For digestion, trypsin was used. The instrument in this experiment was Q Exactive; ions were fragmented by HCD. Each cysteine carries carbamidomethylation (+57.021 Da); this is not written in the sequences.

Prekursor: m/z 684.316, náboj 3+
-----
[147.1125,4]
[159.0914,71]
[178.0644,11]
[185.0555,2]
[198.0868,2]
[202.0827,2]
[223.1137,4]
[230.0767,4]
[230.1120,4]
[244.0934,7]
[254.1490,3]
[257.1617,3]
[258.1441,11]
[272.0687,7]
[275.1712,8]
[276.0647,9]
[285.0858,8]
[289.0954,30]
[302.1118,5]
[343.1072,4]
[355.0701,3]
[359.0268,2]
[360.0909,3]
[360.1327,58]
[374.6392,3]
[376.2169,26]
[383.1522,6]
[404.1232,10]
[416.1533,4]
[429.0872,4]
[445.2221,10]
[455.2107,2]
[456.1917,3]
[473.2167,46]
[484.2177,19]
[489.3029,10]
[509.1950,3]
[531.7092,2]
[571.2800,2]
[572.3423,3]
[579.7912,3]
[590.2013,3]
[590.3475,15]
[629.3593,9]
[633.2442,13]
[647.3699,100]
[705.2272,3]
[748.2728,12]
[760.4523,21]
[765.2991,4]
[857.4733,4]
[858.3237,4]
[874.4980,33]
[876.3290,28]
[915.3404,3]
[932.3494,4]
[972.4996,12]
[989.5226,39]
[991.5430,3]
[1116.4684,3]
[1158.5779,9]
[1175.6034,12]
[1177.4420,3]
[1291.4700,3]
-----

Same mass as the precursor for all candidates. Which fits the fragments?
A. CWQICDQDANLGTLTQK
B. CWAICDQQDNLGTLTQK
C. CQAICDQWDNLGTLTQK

C - CQAICDQWDNLGTLTQK. The matched b and y ions number 10 for A, 11 for B and 18 for C.

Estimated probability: 99%
Annotated peaks: 647.3699 y6 | 159.0914 imm. W | 360.1327 b3 | 473.2167 b4 | 989.5226 y9 | 874.4980 y8 | 289.0954 b2 | 876.3290 b7 | 376.2169 y3 | 760.4523 y7 | 590.3475 y5 | 633.2442 b5 | 972.4996 y9-NH3 | 748.2728 b6 | 1175.6034 y10 | 258.1441 y2-NH3 | 445.2221 a4 | 404.1232 internal CDQ | 489.3029 y4 | 629.3593 y6-H2O | 276.0647 internal CD | 1158.5779 y10-NH3 | 275.1712 y2 | 244.0934 internal DQ | 272.0687 b2-NH3 | 302.1118 internal WD | 343.1072 b3-NH3 | 147.1125 y1 | 416.1533 internal WDN | 857.4733 y8-NH3 | 858.3237 b7-H2O | 230.1120 internal TQ | 230.0767 internal DN | 579.7912 y10-NH3^2+ | 456.1917 b4-NH3 | 1291.4700 b10 | 590.2013 internal CDQW | 257.1617 y2-H2O | 1177.4420 b9 | 572.3423 y5-H2O | 202.0827 internal DN-CO | 455.2107 b4-H2O